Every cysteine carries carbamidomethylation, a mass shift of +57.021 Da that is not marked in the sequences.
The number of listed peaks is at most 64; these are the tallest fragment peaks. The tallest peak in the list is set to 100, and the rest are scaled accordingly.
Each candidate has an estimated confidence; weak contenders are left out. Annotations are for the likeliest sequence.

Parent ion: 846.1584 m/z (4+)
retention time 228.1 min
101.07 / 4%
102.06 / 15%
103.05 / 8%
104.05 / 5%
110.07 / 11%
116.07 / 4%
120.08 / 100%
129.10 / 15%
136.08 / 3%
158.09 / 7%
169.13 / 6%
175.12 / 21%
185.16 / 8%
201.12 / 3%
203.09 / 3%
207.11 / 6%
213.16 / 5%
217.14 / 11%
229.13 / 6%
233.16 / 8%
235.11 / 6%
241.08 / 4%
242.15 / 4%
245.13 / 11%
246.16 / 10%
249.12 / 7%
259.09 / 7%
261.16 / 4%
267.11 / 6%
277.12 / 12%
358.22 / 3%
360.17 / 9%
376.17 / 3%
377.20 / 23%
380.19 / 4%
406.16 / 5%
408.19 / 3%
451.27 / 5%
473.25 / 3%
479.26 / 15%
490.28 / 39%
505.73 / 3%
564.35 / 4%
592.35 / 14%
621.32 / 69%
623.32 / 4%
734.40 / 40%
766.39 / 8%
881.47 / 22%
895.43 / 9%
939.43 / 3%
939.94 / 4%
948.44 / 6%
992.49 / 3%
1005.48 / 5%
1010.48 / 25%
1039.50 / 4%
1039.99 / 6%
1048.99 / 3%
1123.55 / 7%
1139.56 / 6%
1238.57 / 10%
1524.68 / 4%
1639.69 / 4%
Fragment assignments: {"175.12": "y1", "246.16": "y2", "377.20": "y3", "490.28": "y4", "621.32": "y5", "734.40": "y6", "881.47": "y7", "1139.56": "y9", "766.39": "b6", "895.43": "b7", "505.73": "b8++", "1123.55": "b9", "1238.57": "b10", "948.44": "b16++", "158.09": "y1-NH3", "229.13": "y2-NH3", "360.17": "y3-NH3", "473.25": "y4-NH3", "939.43": "b16-H2O++", "1039.50": "b18-H2O++", "1039.99": "b18-NH3++", "201.12": "LS internal", "203.09": "MA internal", "207.11": "SF-CO internal", "217.14": "IM-CO internal", "233.16": "FI-CO internal", "235.11": "SF internal", "241.08": "EE-H2O internal", "242.15": "QL internal", "245.13": "IM internal", "249.12": "FE-CO internal", "259.09": "EE internal", "261.16": "FI internal", "267.11": "EH internal", "277.12": "FE internal", "358.22": "IML internal", "376.17": "MLM internal", "380.19": "IEH internal", "406.16": "FEE internal", "101.07": "Imm-Q", "102.06": "Imm-E", "104.05": "Imm-M", "110.07": "Imm-H", "120.08": "Imm-F"}
Call: [+43.0058]-VIEHIMEDLDTNADKQLSFEEFIMLMAR (99%)
Modified residues: carbamylation on the N-terminus | Chemical formula: C147H233N37O48S3 | Calculated mass: 3380.6091 Da | Precursor mass error: -1.4 ppm | Matched intensity: 80% | Species: Homo sapiens | Order not shown by the fragments: V1-M6, T11-Q16, L17-F19

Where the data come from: Derived from Homo sapiens. Sample conditions: material: peripheral blood mononuclear cells; treatment: untreated control; extract: cytoplasmic proteins; method: LC-MS/MS, Q Exactive. Protein cleavage by trypsin. The method of fragmentation was HCD.